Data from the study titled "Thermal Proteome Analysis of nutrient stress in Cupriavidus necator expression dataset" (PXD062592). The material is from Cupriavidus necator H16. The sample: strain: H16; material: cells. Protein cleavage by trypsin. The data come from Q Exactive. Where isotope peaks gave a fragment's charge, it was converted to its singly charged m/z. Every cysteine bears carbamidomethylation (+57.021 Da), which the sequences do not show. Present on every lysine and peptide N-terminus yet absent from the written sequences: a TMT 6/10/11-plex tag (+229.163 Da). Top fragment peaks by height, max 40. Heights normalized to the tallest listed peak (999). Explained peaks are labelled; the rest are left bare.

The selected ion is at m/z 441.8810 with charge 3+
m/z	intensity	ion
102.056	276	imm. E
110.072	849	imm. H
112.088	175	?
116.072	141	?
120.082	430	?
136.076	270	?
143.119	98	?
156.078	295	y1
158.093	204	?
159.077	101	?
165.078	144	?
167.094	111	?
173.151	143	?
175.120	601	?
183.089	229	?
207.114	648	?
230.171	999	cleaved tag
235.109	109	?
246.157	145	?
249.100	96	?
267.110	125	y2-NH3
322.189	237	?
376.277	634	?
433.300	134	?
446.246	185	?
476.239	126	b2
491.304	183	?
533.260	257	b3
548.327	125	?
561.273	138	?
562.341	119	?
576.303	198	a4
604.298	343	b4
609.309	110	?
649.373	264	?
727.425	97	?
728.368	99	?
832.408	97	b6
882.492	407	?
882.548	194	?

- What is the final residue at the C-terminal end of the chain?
  Histidine, i.e. H.

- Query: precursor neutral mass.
  1322.621 Da, which is the difference m/z − 1.00728 multiplied by 3.

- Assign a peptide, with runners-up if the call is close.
  MDGAVEHAQH, high

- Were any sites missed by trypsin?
  Missed sites: 0.

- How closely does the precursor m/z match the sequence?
  The expected m/z is 441.8820, making the error -2.2 ppm.

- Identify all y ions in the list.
  y1.

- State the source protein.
  DUF883 domain-containing protein (H16_A0157, Q0KFB2), residues 99 to 108.